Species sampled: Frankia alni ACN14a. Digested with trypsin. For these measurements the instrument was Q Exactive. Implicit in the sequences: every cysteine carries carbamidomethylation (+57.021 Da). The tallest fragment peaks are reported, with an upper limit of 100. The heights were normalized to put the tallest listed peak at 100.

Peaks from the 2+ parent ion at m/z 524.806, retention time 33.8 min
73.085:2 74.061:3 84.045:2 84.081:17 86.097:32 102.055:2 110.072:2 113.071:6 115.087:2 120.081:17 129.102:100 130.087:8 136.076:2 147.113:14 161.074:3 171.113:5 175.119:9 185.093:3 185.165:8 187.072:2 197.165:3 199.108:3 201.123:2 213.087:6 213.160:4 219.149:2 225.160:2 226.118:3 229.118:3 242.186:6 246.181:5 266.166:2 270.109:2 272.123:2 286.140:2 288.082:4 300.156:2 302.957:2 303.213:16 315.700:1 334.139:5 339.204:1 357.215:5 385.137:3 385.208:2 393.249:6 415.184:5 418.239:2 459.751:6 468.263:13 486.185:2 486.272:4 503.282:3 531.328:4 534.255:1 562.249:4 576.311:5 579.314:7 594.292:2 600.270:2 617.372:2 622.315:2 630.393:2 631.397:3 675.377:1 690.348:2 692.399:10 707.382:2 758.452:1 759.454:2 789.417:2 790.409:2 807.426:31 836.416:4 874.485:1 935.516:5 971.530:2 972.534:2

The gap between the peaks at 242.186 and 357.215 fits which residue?
Difference 115.029, in line with aspartate (D) (residue mass 115.027).

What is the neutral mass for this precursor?
Neutral mass = 2 × (m/z − 1.00728) = 1047.597 Da.

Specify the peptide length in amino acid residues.
9 residues long.

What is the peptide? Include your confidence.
{"LKDLGEFVK": "99%"}

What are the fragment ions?
imm(E-H2O) 84.045, imm(K-NH3) 84.081, imm(L/I) 86.097, imm(E) 102.055, imm(F) 120.081, y1-H2O+ 129.102, y1-NH3+ 130.087, y1+ 147.113, b2-NH3+ 225.160, b2+ 242.186, y2+ 246.181, int(DLG) 286.140, int(LGE) 300.156, int(GEF) 334.139, b3-H2O+ 339.204, b3+ 357.215, y3+ 393.249, int(DLGE) 415.184, y8-NH3++ 459.751, y8++ 468.263, y5+ 579.314, y6-NH3+ 675.377, y6+ 692.399, y7-H2O+ 789.417, y7+ 807.426, y8+ 935.516

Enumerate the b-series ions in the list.
b2 and b3.

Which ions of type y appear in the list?
y1, y2, y3, y5, y6, y7 and y8.

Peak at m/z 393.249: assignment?
Identity of m/z 393.249: y3+ - the last 3 residues (FVK), charge 1+.